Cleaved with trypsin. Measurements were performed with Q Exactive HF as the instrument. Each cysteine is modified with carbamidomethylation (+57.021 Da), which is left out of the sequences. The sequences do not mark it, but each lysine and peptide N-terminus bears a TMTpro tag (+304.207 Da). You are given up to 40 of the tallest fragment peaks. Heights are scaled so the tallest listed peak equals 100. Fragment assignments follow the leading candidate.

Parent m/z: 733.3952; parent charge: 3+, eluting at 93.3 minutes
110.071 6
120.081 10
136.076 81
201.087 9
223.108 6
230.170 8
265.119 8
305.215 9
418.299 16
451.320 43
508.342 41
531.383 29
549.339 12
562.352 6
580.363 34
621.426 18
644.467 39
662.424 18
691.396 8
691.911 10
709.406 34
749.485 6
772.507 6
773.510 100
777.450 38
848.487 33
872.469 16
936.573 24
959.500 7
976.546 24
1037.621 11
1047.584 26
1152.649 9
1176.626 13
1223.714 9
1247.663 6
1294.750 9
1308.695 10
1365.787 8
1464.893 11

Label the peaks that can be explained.
451.320 -> y1 +K | 580.363 -> y2 +E | 709.406 -> y3 +E | 872.469 -> y4 +Y | 959.500 -> y5 +S | 418.299 -> b1 +L | 531.383 -> b2 +L | 644.467 -> b3 +L | 773.510 -> b4 +E | 936.573 -> b5 +Y | 1037.621 -> b6 +T | 1152.649 -> b7 +D | 562.352 -> y2-H2O | 691.396 -> y3-H2O | 1308.695 -> b9-H2O | 265.119 -> int. YT | 136.076 -> immonium Y | 305.215 -> whole tag

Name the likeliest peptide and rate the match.
LLLEYTDSSYEEK
Estimated probability: 99%
Other contenders: none

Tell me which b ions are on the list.
b1, b2, b3, b4, b5, b6 and b7.

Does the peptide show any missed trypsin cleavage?
No.

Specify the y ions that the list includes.
y1, y2, y3, y4 and y5.